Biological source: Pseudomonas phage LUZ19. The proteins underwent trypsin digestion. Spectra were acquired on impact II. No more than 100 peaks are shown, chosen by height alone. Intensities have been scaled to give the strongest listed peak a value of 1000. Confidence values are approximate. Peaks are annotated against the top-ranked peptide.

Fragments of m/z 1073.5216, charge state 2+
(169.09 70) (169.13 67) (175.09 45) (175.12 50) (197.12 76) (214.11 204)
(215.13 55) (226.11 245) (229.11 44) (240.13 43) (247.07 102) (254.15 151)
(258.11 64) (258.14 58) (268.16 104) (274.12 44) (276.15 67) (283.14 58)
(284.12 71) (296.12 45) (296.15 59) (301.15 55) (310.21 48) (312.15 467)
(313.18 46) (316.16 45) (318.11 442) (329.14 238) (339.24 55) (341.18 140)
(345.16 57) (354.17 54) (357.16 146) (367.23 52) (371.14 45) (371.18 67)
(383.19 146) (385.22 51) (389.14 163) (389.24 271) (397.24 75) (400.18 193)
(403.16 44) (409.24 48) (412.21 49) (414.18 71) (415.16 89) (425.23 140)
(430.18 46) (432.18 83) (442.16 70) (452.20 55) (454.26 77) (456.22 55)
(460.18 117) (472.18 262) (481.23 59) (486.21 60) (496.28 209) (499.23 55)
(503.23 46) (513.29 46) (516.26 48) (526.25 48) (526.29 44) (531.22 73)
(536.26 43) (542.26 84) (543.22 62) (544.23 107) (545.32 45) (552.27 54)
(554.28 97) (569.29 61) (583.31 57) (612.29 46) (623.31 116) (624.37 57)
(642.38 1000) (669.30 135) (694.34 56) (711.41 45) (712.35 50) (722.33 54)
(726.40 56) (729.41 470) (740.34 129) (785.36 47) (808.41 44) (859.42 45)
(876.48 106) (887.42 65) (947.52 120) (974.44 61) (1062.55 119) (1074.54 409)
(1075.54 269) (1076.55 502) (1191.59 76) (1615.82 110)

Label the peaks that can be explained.
214.11 is b3; 258.14 is y2-18; 276.15 is y2; 312.15 is int PVD; 318.11 is int AMD; 341.18 is int SPGV; 345.16 is b4; 367.23 is int PGVL; 383.19 is int DAPV; 389.14 is int AAMD; 389.24 is y3; 415.16 is int MDAP; 425.23 is int PVDL; 460.18 is b5; 496.28 is int PGVLE; 503.23 is a6; 531.22 is b6; 545.32 is y5; 554.28 is int PVDLE; 624.37 is y6-18; 642.38 is y6; 669.30 is int PVDLED; 711.41 is y7-18; 729.41 is y7; 808.41 is y15^2+; 876.48 is y8; 947.52 is y9; 1062.55 is y10; 1191.59 is y11; 1615.82 is y15

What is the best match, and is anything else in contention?
AAAMDAPVDLEDAFSPGVLEK
ID confidence: 99%

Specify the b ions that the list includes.
b3, b4, b5 and b6.

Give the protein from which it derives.
Major capsid protein (gp32, A9J7B7), residues 137 to 157.

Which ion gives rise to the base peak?
m/z 642.38, ion y6, the last 6 residues (PGVLEK), charge 1+.